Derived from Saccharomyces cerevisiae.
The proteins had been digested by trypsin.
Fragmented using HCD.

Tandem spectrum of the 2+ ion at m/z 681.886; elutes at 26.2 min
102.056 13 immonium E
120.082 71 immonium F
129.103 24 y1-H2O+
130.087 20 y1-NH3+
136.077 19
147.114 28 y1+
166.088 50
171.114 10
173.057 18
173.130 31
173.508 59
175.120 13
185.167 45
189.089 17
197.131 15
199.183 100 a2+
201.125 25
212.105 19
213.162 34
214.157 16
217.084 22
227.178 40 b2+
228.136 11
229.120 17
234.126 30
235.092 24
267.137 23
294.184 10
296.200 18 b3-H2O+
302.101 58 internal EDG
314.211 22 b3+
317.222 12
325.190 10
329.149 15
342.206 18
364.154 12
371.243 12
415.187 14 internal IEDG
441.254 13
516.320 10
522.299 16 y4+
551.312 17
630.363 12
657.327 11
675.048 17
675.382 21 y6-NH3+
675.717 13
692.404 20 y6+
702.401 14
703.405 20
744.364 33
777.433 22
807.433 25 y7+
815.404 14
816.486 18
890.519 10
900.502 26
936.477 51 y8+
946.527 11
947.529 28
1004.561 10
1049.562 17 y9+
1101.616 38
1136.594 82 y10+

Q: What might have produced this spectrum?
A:
#1 LLSIEDGIFEVK, near certain, 99%

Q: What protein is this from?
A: Heat shock protein SSA1 (SSA1, P10591), residues 206 to 217; it is shared, with other genes numbering 1.